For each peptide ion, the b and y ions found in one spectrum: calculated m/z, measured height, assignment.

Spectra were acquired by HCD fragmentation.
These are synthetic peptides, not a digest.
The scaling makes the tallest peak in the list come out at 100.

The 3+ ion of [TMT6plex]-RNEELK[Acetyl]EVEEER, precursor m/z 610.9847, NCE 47
175.119 100 (y1)
193.639 10 (b1^2+)
250.661 8 (b2^2+)
304.162 75 (y2)
315.182 22 (b3^2+)
379.703 28 (b4^2+)
386.271 10 (b1)
433.204 23 (y3)
436.245 8 (b5^2+)
500.314 6 (b2)
521.298 22 (b6^2+)
562.247 17 (y4)
585.819 17 (b7^2+)
629.357 7 (b3)
661.315 23 (y5)
758.399 17 (b4)
790.358 16 (y6)
871.484 19 (b5)
960.463 7 (y7)

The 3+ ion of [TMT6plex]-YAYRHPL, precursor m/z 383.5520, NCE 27
229.155 65 (y2)
392.221 67 (b4^2+)
393.234 8 (b1)
460.751 100 (b5^2+)
464.271 7 (b2)
509.277 2 (b6^2+)
522.315 1 (y4)
627.334 5 (b3)
685.378 1 (y5)
756.415 1 (y6)
783.435 17 (b4)

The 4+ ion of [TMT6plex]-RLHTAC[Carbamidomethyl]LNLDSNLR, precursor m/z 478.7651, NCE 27
175.119 5 (y1)
245.143 1 (y4^2+)
288.203 5 (y2)
318.711 1 (b3^2+)
323.515 8 (b6^3+)
359.198 2 (y6^2+)
369.235 2 (b4^2+)
399.224 6 (b8^3+)
402.246 7 (y3)
404.753 15 (b5^2+)
436.918 5 (b9^3+)
475.261 2 (b10^3+)
484.768 100 (b6^2+)
489.278 53 (y4)
541.311 31 (b7^2+)
598.332 65 (b8^2+)
604.305 42 (y5)
654.874 2 (b9^2+)
712.388 1 (b10^2+)
717.389 12 (y6)
831.432 2 (y7)

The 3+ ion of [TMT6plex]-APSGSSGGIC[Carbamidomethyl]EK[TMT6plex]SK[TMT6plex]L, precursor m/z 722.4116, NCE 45
301.207 100 (b1)
398.260 4 (b2)
467.328 8 (y4^2+)
485.292 6 (b3)
489.360 13 (y2)
531.850 3 (y5^2+)
542.314 7 (b4)
576.392 20 (y3)
611.865 5 (y6^2+)
629.346 6 (b5)
696.918 2 (y8^2+)
716.378 3 (b6)
725.429 3 (y9^2+)
768.945 3 (y10^2+)
773.399 3 (b7)
830.421 13 (b8)
840.971 2 (y12^2+)
884.487 3 (y13^2+)
933.014 6 (y14^2+)
943.505 6 (b9)
1062.692 3 (y5)
1103.535 1 (b10)
1222.723 5 (y6)
1232.578 2 (b11)
1536.882 2 (y10)

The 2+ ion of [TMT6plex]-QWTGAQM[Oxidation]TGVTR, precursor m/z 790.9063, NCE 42
175.119 59 (y1)
276.167 10 (y2)
358.229 100 (b1)
375.235 2 (y3)
432.257 52 (y4)
533.304 17 (y5)
544.308 23 (b2)
645.356 16 (b3)
680.340 1 (y6)
702.377 27 (b4)
773.414 28 (b5)
901.473 18 (b6)

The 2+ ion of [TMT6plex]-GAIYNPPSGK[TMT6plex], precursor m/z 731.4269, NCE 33
287.192 6 (b1)
357.721 6 (y5^2+)
358.229 27 (b2)
376.276 11 (y1)
433.297 7 (y2)
471.313 33 (b3)
520.329 4 (y3)
617.382 19 (y4)
634.376 29 (b4)
714.435 100 (y5)
748.419 66 (b5)
828.478 16 (y6)
845.472 3 (b6)
991.541 10 (y7)
1086.578 2 (b9)
1104.625 4 (y8)